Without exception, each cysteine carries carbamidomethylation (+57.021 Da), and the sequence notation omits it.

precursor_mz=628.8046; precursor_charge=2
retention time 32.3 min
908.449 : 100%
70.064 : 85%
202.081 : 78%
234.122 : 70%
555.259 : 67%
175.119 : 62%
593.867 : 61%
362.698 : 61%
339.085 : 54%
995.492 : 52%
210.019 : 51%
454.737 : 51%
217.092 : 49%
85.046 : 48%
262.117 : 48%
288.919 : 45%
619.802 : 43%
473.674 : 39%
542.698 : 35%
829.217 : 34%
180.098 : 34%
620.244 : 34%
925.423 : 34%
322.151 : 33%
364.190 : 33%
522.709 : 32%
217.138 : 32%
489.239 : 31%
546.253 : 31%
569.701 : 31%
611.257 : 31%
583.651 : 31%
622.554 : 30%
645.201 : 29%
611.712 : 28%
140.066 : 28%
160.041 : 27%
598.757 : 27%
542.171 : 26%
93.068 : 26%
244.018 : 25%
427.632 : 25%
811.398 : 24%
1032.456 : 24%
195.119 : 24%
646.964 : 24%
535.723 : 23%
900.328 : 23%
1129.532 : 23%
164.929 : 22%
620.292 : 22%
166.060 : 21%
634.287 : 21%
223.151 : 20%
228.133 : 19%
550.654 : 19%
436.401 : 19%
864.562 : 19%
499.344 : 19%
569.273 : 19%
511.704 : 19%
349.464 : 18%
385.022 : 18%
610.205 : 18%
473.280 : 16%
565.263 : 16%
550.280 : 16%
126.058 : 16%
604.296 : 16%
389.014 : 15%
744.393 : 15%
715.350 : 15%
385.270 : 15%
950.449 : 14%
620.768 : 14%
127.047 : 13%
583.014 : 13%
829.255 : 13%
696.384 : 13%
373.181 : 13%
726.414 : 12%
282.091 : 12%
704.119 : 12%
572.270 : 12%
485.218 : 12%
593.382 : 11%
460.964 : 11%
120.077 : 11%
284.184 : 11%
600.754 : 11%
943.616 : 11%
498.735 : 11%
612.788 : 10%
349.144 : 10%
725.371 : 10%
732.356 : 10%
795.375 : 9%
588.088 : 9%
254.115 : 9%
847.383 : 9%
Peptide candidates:
- FNSPSPHLSDR (strong, 95%)
Mods: none; Calculated mass: 1255.5945 Da; Mass error: +0.1 ppm; Intensity explained: 26%; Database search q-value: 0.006
What each peak is:
immonium P 70.064
y1 175.119
a2 234.122
b2 262.117
internal SPH 322.151
b3 349.144
y6++ 362.698
y8++ 454.737
y9-H2O++ 489.239
p-H2O++ 619.802
p-NH3++ 620.292
y7 811.398
y8 908.449
b9-NH3 950.449
y9 995.492

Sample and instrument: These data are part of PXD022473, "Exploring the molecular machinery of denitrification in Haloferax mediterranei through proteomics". The specimen is from Haloferax mediterranei ATCC 33500. Experimental condition: strain: R-4 (ATCC 33500); material: membrane fraction (detergent micelles); genotype: wild type; treatment: anaerobic with 50 mM nitrate (denitrifying); time: 6 days anaerobic incubation; medium: 20% salt water with 0.5% yeast extract; extract: Triton X-100 solubilised membrane proteins; method: reversed-phase peptide LC, positive ESI QTOF, Auto MS/MS. Protein digestion was performed with trypsin. Note that fragmentation was by CID.